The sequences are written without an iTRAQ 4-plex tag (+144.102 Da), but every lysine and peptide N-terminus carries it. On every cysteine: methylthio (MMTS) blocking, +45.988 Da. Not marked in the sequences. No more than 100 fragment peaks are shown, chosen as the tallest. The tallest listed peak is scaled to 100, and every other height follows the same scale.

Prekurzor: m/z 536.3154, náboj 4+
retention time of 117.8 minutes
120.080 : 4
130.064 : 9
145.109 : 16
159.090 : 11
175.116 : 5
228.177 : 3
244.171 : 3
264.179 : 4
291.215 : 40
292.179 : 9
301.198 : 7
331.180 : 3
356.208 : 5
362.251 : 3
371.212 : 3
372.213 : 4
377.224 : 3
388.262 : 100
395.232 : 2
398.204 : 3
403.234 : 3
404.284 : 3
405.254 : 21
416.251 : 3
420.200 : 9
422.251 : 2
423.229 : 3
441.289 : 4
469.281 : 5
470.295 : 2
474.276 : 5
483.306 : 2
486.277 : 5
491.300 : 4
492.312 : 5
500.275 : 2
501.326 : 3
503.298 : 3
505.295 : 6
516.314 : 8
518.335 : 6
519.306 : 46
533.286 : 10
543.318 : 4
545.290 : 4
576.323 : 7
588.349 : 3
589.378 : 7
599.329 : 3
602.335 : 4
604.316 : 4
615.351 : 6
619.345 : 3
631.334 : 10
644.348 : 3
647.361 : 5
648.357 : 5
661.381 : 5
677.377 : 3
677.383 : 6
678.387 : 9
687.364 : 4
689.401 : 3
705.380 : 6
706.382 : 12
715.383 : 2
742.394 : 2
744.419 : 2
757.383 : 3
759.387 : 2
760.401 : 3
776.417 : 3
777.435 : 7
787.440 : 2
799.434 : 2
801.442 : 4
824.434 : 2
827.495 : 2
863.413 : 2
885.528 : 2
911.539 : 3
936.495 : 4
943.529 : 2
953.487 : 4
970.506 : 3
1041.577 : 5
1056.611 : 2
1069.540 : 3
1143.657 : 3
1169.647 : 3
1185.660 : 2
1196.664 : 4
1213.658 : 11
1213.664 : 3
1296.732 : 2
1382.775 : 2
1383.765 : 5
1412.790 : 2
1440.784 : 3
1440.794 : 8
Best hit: VQAGDRLSLELGGLALNK
Reliability: fairly confident, 90%
PTMs: only the fixed ones; Molecular formula: C88[13C]6H164N26[15N]2O28; Calculated mass: 2141.2412 Da; Error: -4.1 ppm; Explained intensity: 19%; Backbone bonds with an ion: 8 of 17; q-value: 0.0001; Protein: Aconitate hydratase A (DN052_06115, A0A2W1K6Y0); Protein positions: 583-600; Protein's organism: Acidithiobacillus ferrooxidans; Measured neutral mass: 2141.232 Da; Stretches of unproven order: V1-S8, L9-E10, L11-G12
Fragment assignments: 291.22 -> y1, 405.25 -> y2, 518.34 -> y3, 589.38 -> y4, 486.28 -> b8^2, 1213.66 -> b10, 1383.77 -> b12, 1440.79 -> b13, 777.44 -> b14^2, 1412.79 -> a13, 145.11 -> whole tag

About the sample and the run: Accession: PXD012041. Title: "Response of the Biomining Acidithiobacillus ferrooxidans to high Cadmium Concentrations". Organism(s): Acidithiobacillus ferrooxidans ATCC 53993. Recorded for this sample: strain: ATCC 53993; material: cells; itraq mix: control (114), adapted to 100 mM CdSO4 (115), 60 min shock in 75 mM CdSO4 (116). Digestion: trypsin. Spectra were acquired on TripleTOF 5600.